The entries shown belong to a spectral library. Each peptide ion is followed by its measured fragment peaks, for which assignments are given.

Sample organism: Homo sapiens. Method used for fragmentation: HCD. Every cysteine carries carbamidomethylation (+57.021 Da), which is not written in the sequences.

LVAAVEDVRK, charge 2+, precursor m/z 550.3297
110.07,17%;115.09,4% int AA-CO;115.60,2%;116.07,3%;120.08,3%;120.08,40%;129.10,2%;129.10,26% y1-H2O
130.07,4%;130.09,6% y1-NH3;136.08,46%;141.10,3%;142.12,3%;143.08,4% int AA;143.12,12% int VA-CO;147.05,3%
147.11,12% y1;155.12,4%;157.06,6%;157.13,7%;158.09,5%;159.08,4%;159.09,11%;169.13,5%
171.11,7% int VA;173.13,3%;175.12,40%;181.11,3%;183.11,5%;185.13,6%;185.17,100% a2;187.09,3%
187.11,7%;187.15,28%;197.13,14%;199.18,22%;200.14,13%;201.13,5% int VE-CO;209.10,8%;213.16,59% b2
215.14,6%;221.09,3%;228.14,5%;229.12,4% int VE;230.11,4%;231.96,3%;232.14,28%;239.10,5%
239.18,4%;242.15,17% int VAA;248.16,4%;249.16,4%;261.09,3%;265.12,3%;272.18,4%;274.19,32%
278.12,3%;284.20,28% b3;288.20,4%;303.21,5% y2;305.16,5%;313.23,3%;327.24,5% a4;346.18,3%
355.24,7% b4;373.22,6% y6^2;385.26,5% y3-NH3;389.22,3%;402.28,70% y3;408.73,4% y7^2;435.27,5%;444.25,17% y8^2
458.31,4%;500.27,4%;506.94,3%;517.31,19% y4;518.26,7%;531.28,4%;545.80,4%;563.31,4%
617.33,7%;646.35,39% y5;647.37,4%;688.37,5%;698.27,4%;745.42,35% y6;759.40,22%;760.38,5%
816.47,32% y7;858.49,5%;887.50,97% y8;916.38,5%
Estimated confidence: 99%

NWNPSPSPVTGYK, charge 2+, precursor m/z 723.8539
116.07,10%;120.08,5%;126.05,12%;129.10,11% y1-H2O;130.06,35%;132.08,2%;133.04,6%;136.08,26% immonium Y
138.05,7%;142.06,9%;144.07,6%;147.11,7% y1;157.10,6% int PS-CO;159.09,41% immonium W;168.06,3%;169.08,5%
173.09,7%;175.12,9%;178.06,6%;185.09,9% int PS;186.08,8%;187.09,6%;195.08,4%;199.18,11%
201.12,3% int VT;204.09,6%;212.10,13% int NP;219.15,5%;221.09,2% int GY;227.17,3%;239.08,5%;244.17,7%
247.14,5%;249.16,12%;256.11,12%;267.08,5%;269.09,12%;273.13,64% a2;274.09,4%;277.16,9%
283.12,11% b2-H2O;284.10,52% b2-NH3;286.11,5%;289.09,5%;292.13,8%;300.14,6%;301.13,96% b2;311.11,3%
343.21,7%;355.18,6%;359.20,12%;360.13,9%;367.20,7% y3;369.22,3%;381.21,3% int PSPV;398.15,10% b3-NH3
410.20,5%;415.17,20% b3;424.73,8% y8^2;437.17,2%;468.24,16% y4;515.29,2%;516.77,9% y10^2;565.29,6% int PSPSPV
572.23,4%;593.29,8%;653.36,19%;654.36,20%;656.31,5%;664.37,28% y6;671.38,2%;671.82,3%
714.85,3% precursor-H2O^2;719.32,6%;725.81,2%;734.82,5%;735.32,6%;742.42,6%;751.40,5% y7;764.40,5%
845.45,3%;848.45,52% y8;872.47,3%;883.50,5%;930.50,6%;935.48,18% y9;940.52,7%;974.49,5%
1007.50,2%;1014.52,7% y10-H2O;1027.55,4%;1032.53,100% y10;1058.56,12%;1087.57,3%;1129.56,9%;1146.58,27% y11
1158.60,8%;1169.63,7%;1170.61,3%;1221.61,7%
Estimated confidence: 99%

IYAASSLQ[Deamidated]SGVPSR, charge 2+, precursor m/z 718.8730
115.09,2% int AA-CO;120.08,3%;130.09,1%;136.08,83% immonium Y;143.08,3% int AA;147.11,2%;159.08,3% int AS;159.11,2%
173.13,1% int SL-CO;175.12,21% y1;185.09,3% int PS;187.11,4%;199.07,2%;199.18,13%;201.12,4% int SL;207.11,6% int YA-CO
210.02,9%;212.10,1% int AAS-H2O;227.17,8%;228.13,3%;229.12,1%;230.11,4% int AAS;235.11,16% int YA;235.14,1%
243.13,3% int LQ[Deamidated];249.16,100% a2;262.15,3% y2;270.14,3%;277.15,73% b2;279.10,3%;293.11,4%;299.13,3%
303.17,2%;306.14,9% int YAA;307.14,1%;322.19,2%;325.18,1%;341.19,5% y3-H2O;342.18,12% y3-NH3;343.21,1%
346.17,3%;348.19,41% b3;359.20,72% y3;375.17,5%;390.20,2%;393.18,3% int YAAS;412.22,3%;417.21,5%
419.23,5% b4;458.27,4% y4;460.25,1%;461.24,3%;488.25,4% b5-H2O;514.27,4%;514.77,4%;515.29,18% y5
557.27,2%;575.28,4% b6-H2O;590.25,2%;591.26,2%;602.32,38% y6;673.36,3%;676.37,3%;688.37,1% b7-H2O
689.33,3%;701.35,1%;713.36,4% y7-H2O;730.38,3%;731.37,40% y7;731.50,1%;803.40,2%;817.41,3% b8-H2O
843.46,1%;844.45,21% y8;892.38,4%;893.38,9%;913.46,2%;917.48,3%;930.50,3%;931.48,32% y9
960.50,2%;975.48,4%;999.50,4%;1000.51,6% y10-H2O;1017.53,3%;1018.51,55% y10;1031.54,2%;1046.53,1%
1071.54,3% y11-H2O;1088.57,4%;1089.55,42% y11;1104.53,3%;1142.58,7% y12-H2O;1158.61,1%;1159.61,8%;1160.59,74% y12
1208.58,1%;1209.59,5%;1322.66,1%;1323.65,10% y13
Estimated confidence: 99%